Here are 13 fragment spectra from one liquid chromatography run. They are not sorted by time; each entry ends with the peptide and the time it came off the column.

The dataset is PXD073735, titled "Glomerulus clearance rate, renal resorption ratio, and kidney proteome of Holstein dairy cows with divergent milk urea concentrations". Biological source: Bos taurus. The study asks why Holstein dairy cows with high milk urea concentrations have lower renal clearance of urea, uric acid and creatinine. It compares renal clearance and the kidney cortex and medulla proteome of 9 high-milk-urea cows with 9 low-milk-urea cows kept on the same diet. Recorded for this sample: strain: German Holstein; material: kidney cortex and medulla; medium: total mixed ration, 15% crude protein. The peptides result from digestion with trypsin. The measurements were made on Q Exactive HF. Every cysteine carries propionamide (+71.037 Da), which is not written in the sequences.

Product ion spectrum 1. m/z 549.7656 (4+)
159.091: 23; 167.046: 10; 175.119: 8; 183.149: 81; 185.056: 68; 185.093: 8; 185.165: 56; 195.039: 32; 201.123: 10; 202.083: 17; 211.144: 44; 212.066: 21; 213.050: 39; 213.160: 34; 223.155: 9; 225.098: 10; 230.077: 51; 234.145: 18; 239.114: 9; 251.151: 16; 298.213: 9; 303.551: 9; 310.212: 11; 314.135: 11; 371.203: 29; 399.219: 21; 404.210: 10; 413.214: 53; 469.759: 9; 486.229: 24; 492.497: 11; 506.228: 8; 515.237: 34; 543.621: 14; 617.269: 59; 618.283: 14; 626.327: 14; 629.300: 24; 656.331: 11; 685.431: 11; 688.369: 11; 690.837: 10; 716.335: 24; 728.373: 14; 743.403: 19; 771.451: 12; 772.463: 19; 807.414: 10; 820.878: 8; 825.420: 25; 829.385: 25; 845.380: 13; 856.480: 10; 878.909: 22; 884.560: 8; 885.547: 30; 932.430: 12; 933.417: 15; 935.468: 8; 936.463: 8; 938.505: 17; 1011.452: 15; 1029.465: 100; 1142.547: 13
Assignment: DNPLVNYTHLPSEVMDHSK [almost certain, 99%]
Ions assigned: y9 = 1029.465; internal PL-CO = 183.149; y5 = 617.269; internal LV-CO = 185.165; b2 = 230.077; internal PL = 211.144; b2-NH3 = 213.050; internal LV = 213.160; y9^2+ = 515.237; y3 = 371.203; y14^2+ = 829.385; y4 = 486.229; y6 = 716.335; b2-H2O = 212.066; y2 = 234.145; a2 = 202.083; internal HL = 251.151; y9-H2O = 1011.452; y7 = 845.380; y10 = 1142.547; y17^4+ = 492.497; internal PLV = 310.212; y17^3+ = 656.331; internal PSE = 314.135; internal PLVNYT = 688.369; internal HS = 225.098; y12^2+ = 690.837; internal HL-CO = 223.155; internal TH = 239.114; internal PS = 185.093; y16^2+ = 935.468; y14-NH3^2+ = 820.878; y9-H2O^2+ = 506.228
RT (min): 82.9

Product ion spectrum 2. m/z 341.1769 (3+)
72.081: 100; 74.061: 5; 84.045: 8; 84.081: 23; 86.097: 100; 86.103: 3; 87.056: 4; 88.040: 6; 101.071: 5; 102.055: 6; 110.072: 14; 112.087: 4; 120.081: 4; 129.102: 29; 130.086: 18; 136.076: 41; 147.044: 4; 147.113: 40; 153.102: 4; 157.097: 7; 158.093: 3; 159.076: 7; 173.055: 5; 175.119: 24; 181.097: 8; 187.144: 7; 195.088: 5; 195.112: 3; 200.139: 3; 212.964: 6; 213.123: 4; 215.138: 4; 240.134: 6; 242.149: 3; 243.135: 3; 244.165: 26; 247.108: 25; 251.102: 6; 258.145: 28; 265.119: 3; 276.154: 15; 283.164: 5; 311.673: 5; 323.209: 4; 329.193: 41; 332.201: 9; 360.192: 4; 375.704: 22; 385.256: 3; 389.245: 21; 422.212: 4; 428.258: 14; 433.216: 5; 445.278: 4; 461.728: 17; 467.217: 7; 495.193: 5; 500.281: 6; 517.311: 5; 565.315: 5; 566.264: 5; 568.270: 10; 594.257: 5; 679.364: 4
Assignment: VGDAGGHVPGR [almost certain, 99%]
Ions assigned: Imm-V = 72.081; y3 = 329.193; a2 = 129.102; y1 = 175.119; y8^2+ = 375.704; y10^2+ = 461.728; Imm-H = 110.072; y4 = 428.258; b2 = 157.097; Imm-D = 88.040; y5^2+ = 283.164; y9^2+ = 433.216; y6^2+ = 311.673; y5 = 565.315; a7 = 566.264; b7 = 594.257; Imm-R-NH3 = 112.087; y7 = 679.364; y1-NH3 = 158.093
RT (min): 17.5

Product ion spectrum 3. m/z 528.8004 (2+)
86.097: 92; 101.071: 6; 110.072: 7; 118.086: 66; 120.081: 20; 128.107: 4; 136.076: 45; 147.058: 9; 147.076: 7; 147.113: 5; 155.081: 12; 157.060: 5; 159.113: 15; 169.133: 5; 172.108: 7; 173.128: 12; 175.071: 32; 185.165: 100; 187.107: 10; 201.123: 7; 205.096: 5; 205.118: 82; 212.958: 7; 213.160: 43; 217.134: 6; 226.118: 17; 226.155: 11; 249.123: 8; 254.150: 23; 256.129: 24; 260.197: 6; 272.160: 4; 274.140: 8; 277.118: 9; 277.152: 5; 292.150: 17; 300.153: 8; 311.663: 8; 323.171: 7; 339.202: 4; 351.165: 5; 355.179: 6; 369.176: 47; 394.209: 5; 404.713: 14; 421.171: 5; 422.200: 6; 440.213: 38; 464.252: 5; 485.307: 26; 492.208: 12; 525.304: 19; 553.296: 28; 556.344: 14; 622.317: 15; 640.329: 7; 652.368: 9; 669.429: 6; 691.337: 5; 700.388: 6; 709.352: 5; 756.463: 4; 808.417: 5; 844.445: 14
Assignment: VLPGVDALSSV [almost certain, 99%]
Ions assigned: a2 = 185.165; Imm-L/I = 86.097; y2 = 205.118; y1 = 118.086; internal PGVD = 369.176; b2 = 213.160; internal PGVDA = 440.213; internal SS = 175.071; internal PGVDAL = 553.296; internal PGV = 254.150; y3 = 292.150; y9 = 844.445; internal LS-CO = 173.128; internal PG = 155.081; y2-H2O = 187.107; b7 = 652.368; internal DAL = 300.153; y3-H2O = 274.140; internal SS-CO = 147.076; internal LS = 201.123; internal SS-H2O = 157.060; internal ALS = 272.160
Looks chimeric with: FELTCYSLAPQIK, charge 3, m/z 528.61; its peaks: y1 = 147.113; y2 = 260.197; b2 = 277.118; y4 = 485.307; y5 = 556.344; y6 = 669.429; y7 = 756.463
RT (min): 76.7

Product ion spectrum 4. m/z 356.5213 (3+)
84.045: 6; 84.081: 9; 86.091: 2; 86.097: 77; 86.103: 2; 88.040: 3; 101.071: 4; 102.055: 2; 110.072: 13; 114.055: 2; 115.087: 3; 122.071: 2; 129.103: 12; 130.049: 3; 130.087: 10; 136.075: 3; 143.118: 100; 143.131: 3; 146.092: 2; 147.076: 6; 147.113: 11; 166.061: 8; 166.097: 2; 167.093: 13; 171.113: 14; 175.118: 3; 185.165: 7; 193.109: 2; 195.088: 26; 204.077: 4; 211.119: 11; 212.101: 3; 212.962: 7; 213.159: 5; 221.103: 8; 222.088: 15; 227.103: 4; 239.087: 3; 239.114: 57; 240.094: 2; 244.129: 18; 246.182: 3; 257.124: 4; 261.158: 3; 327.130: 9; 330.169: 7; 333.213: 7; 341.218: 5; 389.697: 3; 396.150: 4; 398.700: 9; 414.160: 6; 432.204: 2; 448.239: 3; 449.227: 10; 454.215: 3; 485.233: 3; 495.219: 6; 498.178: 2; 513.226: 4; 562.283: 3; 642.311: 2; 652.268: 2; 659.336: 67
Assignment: GLTHPNDSVK [almost certain, 99%]
Ions assigned: a2 = 143.118; Imm-L/I = 86.097; y6 = 659.336; internal TH = 239.114; b2 = 171.113; Imm-H = 110.072; y1-H2O = 129.103; y1 = 147.113; internal TH-CO = 211.119; y1-NH3 = 130.087; y8^2+ = 449.227; internal PND = 327.130; y7^2+ = 398.700; Imm-K-NH3 = 84.081; internal TH-H2O = 221.103; y3 = 333.213; y6^2+ = 330.169; internal PNDS = 414.160; internal PNDSV = 513.226; y4 = 448.239; internal PN = 212.101; Imm-D = 88.040; y5 = 562.283; y2 = 246.182; y7-H2O^2+ = 389.697; y6-NH3 = 642.311
RT (min): 18.3

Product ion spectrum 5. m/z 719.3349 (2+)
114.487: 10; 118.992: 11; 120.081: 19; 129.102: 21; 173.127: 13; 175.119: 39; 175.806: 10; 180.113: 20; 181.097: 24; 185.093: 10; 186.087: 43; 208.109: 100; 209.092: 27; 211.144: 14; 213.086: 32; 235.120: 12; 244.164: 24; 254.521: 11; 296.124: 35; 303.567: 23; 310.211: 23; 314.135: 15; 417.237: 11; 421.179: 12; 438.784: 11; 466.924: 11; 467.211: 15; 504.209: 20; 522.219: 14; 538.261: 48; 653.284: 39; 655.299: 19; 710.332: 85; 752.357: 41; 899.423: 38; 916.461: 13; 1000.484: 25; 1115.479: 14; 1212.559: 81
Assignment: QPPDTFVDSFER [almost certain, 99%]
Ions assigned: b2-H2O = 208.109; prec-H2O^2+ = 710.332; y10 = 1212.559; y4 = 538.261; y6 = 752.357; y1 = 175.119; y5 = 653.284; y7 = 899.423; internal PDT-H2O = 296.124; internal PD = 213.086; b2-NH3 = 209.092; y8 = 1000.484; y11^2+ = 655.299; Imm-F = 120.081; internal PDT = 314.135; y9 = 1115.479; b5-NH3 = 522.219; b4-NH3 = 421.179; internal PD-CO = 185.093
RT (min): 64.1

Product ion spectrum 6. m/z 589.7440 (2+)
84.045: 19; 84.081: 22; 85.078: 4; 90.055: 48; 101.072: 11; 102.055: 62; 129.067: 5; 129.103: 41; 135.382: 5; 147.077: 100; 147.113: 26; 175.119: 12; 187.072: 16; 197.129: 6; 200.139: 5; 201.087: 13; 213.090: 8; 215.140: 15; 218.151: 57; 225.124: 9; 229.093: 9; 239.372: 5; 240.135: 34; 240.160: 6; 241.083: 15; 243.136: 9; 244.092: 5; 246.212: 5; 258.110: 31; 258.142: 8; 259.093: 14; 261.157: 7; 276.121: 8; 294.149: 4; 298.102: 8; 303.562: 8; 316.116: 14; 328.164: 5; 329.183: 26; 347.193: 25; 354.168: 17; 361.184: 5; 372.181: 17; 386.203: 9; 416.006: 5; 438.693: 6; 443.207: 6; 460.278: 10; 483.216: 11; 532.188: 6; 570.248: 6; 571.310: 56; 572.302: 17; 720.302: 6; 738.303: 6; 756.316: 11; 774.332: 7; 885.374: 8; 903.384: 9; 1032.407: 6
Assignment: EKQDSGEEEGA [almost certain, 99%]
Ions assigned: y2 = 147.077; a1 = 102.055; y1 = 90.055; b2-H2O = 240.135; y3-H2O = 258.110; Imm-K-NH3 = 84.081; Imm-E-H2O = 84.045; internal GEE = 316.116; b7-H2O = 756.316; b4-H2O = 483.216; Imm-Q = 101.072; b8 = 903.384; b3 = 386.203; y3 = 276.121; internal GEE-H2O = 298.102; b2 = 258.142; b8-H2O = 885.374; b7 = 774.332; b5-H2O = 570.248; b9 = 1032.407; y2-H2O = 129.067
RT (min): 8.6

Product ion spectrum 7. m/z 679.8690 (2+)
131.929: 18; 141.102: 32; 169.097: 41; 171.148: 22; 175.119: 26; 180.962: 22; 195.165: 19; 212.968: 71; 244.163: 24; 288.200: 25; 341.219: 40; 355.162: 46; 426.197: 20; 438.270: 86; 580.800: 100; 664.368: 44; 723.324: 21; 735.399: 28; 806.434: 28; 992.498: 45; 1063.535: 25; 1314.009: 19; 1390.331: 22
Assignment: VVPAGEAAPEPPPK [almost certain, 99%]
Ions assigned: y12^2+ = 580.800; y4 = 438.270; internal PAGE = 355.162; y10 = 992.498; y6 = 664.368; internal PA = 169.097; y3 = 341.219; internal PA-CO = 141.102; y7 = 735.399; y8 = 806.434; y11 = 1063.535; y2 = 244.163; a2 = 171.148; internal PAGEA = 426.197
RT (min): 31.9

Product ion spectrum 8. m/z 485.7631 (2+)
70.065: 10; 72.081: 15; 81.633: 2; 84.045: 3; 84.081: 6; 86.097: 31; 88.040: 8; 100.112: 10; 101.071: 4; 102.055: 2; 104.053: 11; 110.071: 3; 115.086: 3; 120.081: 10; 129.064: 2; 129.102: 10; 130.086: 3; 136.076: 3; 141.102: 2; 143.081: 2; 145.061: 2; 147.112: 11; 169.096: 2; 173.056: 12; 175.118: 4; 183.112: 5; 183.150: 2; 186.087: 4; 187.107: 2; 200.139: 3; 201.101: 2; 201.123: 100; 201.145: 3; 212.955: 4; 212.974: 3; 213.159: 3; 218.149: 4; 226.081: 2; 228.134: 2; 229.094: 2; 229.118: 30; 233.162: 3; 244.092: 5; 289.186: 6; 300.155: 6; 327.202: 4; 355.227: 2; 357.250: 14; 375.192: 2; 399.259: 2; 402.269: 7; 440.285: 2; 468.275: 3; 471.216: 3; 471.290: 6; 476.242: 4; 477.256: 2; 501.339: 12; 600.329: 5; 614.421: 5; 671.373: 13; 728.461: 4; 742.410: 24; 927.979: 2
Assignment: DLAAENPIK [almost certain, 99%]
Ions assigned: a2 = 201.123; Imm-L/I = 86.097; b2 = 229.118; y7 = 742.410; y3 = 357.250; y6 = 671.373; y1 = 147.112; Imm-P = 70.065; y1-H2O = 129.102; a1 = 88.040; Imm-K-NH3 = 84.081; y4 = 471.290; b3 = 300.155; internal EN = 244.092; y5 = 600.329; y1-NH3 = 130.086; Imm-E-H2O = 84.045; internal AA-CO = 115.086; internal AA = 143.081; Imm-E = 102.055; prec-NH3^2+ = 477.256; internal EN-H2O = 226.081
RT (min): 42.9

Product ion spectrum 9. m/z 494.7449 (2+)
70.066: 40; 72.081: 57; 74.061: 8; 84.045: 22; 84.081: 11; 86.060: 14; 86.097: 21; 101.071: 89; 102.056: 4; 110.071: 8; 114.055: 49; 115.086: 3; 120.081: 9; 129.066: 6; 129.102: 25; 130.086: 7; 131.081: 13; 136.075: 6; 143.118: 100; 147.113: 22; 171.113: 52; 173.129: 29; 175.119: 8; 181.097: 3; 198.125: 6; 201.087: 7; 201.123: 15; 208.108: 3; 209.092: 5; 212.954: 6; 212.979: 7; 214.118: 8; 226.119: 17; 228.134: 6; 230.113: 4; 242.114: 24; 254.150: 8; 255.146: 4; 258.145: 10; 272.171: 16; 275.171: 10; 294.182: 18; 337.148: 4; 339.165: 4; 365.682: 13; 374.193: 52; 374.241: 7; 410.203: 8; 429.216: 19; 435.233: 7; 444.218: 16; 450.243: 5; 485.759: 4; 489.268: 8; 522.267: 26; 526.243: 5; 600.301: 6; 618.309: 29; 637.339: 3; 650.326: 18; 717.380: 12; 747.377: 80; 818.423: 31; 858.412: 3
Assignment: [+42.0106]-AQPQSYPR [almost certain, 99%]
Ions assigned: Imm-Q = 101.071; y6 = 747.377; y6^2+ = 374.193; b1 = 114.055; Imm-P = 70.066; y4 = 522.267; b2 = 242.114; Imm-Q-NH3 = 84.045; y7-H2O^2+ = 429.216; y5 = 650.326; y2 = 272.171; a1 = 86.060; y6-NH3^2+ = 365.682; y1 = 175.119; a2 = 214.118; y3 = 435.233; Imm-Y = 136.075; b3 = 339.165; y2-NH3 = 255.146; y7-NH3 = 858.412
RT (min): 27.3

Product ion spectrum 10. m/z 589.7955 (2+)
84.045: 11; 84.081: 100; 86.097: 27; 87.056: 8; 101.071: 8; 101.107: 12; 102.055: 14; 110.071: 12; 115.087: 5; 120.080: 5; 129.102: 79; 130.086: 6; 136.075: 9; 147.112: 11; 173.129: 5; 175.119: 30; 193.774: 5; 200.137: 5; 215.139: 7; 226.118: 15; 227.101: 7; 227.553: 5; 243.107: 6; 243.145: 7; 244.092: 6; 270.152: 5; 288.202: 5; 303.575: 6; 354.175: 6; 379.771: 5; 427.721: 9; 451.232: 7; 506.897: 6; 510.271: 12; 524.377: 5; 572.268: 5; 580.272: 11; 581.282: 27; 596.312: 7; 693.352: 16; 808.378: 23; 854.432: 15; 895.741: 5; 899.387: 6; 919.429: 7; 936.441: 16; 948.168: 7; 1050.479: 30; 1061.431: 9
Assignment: KNQDLEFER [almost certain, 99%]
Ions assigned: Imm-K-NH3 = 84.081; y8 = 1050.479; y1 = 175.119; Imm-L/I = 86.097; prec-NH3^2+ = 581.282; y6 = 808.378; y5 = 693.352; y7 = 936.441; b2-NH3 = 226.118; Imm-E = 102.055; a1 = 101.107; Imm-E-H2O = 84.045; y4 = 580.272; Imm-Q = 101.071; Imm-N = 87.056; b2 = 243.145; y3 = 451.232; y7-NH3 = 919.429; b3-NH3 = 354.175; Imm-F = 120.080
RT (min): 31.4

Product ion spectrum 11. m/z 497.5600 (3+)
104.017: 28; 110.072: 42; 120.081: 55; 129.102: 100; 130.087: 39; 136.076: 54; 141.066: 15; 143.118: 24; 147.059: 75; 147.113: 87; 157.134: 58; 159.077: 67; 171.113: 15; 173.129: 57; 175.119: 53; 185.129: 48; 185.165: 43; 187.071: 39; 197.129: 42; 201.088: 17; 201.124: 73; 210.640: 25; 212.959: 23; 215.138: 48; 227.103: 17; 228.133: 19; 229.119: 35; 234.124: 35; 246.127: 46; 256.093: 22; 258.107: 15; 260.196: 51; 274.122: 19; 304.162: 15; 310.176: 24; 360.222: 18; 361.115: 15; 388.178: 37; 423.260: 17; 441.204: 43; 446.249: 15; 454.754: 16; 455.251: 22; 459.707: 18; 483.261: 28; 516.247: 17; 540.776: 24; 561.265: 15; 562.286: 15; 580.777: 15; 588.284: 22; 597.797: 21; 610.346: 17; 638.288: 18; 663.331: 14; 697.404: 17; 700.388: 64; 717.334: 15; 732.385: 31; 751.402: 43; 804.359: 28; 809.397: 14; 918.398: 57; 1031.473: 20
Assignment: DACVINSEFHER [almost certain, 99%]
Ions assigned: a2 = 159.077; y7 = 918.398; Imm-F = 120.081; y1 = 175.119; Imm-H = 110.072; b2 = 187.071; y6 = 804.359; y4 = 588.284; y8 = 1031.473; y7^2+ = 459.707; y8^2+ = 516.247; b3 = 361.115; y2 = 304.162; y5 = 717.334
RT (min): 43.6

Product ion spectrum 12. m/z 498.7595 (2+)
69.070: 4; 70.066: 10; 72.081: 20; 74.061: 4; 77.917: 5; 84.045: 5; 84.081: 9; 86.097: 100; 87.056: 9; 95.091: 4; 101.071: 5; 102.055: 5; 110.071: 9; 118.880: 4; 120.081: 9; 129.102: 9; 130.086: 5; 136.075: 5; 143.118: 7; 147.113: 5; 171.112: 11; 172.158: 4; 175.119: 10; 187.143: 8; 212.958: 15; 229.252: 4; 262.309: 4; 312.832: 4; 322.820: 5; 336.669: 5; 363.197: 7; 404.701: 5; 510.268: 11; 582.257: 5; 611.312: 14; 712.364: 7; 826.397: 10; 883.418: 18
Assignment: IGNTTFSTR [almost certain, 99%]
Ions assigned: Imm-L/I = 86.097; y8 = 883.418; y5 = 611.312; b2 = 171.112; y4 = 510.268; y1 = 175.119; y7 = 826.397; Imm-N = 87.056; Imm-F = 120.081; y3 = 363.197; a2 = 143.118; y6 = 712.364; y7-H2O^2+ = 404.701; Imm-T = 74.061
RT (min): 30.0

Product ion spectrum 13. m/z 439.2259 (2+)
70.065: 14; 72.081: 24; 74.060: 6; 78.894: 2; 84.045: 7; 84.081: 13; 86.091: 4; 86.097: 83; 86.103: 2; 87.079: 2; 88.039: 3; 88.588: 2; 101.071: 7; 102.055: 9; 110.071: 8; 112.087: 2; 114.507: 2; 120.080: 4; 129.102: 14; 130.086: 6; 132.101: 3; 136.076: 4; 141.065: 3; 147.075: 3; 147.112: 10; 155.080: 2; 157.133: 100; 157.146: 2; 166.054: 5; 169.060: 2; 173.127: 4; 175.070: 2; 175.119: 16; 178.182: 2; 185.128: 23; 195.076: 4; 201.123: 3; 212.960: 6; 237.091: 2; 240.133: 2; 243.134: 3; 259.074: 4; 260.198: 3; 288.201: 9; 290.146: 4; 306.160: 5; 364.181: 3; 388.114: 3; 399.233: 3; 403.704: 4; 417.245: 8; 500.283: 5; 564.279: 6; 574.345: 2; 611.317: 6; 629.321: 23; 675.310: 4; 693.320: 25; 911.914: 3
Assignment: AIEM[+15.9949]ELR [almost certain, 99%]
Ions assigned: a2 = 157.133; Imm-L/I = 86.097; y5 = 693.320; y5-CH4SO = 629.321; b2 = 185.128; y1 = 175.119; y2 = 288.201; Imm-E = 102.055; y3 = 417.245; Imm-E-H2O = 84.045; y4 = 564.279; y4-CH4SO = 500.283; y6^2+ = 403.704; y5-H2O = 675.310; internal IE = 243.134; y3-H2O = 399.233; Imm-R-NH3 = 112.087
RT (min): 30.1